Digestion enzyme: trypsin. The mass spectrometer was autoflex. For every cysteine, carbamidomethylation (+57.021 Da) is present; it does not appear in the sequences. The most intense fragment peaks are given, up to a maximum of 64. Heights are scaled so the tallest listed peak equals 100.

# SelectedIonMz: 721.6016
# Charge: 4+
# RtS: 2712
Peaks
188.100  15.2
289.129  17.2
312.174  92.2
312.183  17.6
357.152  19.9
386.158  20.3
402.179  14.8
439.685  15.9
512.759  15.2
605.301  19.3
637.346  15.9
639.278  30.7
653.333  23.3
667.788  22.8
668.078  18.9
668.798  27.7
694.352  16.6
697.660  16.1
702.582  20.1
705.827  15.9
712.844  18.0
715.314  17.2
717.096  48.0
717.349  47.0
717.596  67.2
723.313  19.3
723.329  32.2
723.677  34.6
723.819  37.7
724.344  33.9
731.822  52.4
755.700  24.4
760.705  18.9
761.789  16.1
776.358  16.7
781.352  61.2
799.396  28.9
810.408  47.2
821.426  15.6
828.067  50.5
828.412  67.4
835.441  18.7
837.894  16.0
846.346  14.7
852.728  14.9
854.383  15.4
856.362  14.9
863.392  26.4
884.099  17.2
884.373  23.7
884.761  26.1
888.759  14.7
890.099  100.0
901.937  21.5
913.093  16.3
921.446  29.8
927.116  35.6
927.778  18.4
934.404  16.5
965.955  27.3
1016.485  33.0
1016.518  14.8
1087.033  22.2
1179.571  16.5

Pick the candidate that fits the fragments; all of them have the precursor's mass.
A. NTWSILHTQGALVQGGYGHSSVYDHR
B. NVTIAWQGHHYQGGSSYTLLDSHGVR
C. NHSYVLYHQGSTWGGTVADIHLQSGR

Answer: A (NTWSILHTQGALVQGGYGHSSVYDHR).

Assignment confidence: confident
Fragment assignments:
| m/z | ion |
|---|---|
| 188.100 | a2 |
| 312.174 | y2 |
| 402.179 | b3 |
| 605.301 | b11^2+ |
| 639.278 | y11^2+ |
| 653.333 | b12-NH3^2+ |
| 667.788 | y12^2+ |
| 717.096 | prec-H2O^4+ |
| 717.349 | prec-NH3^4+ |
| 717.596 | prec-NH3^4+ 13C |
| 723.313 | y13-NH3^2+ |
| 723.677 | y20^3+ |
| 731.822 | y13^2+ |
| 776.358 | y6 |
| 781.352 | y14^2+ |
| 828.067 | y23^3+ |
| 837.894 | y15^2+ |
| 863.392 | y7 |
| 890.099 | y24^3+ |
| 901.937 | y17^2+ |
| 965.955 | y18^2+ |
| 1016.485 | y19^2+ |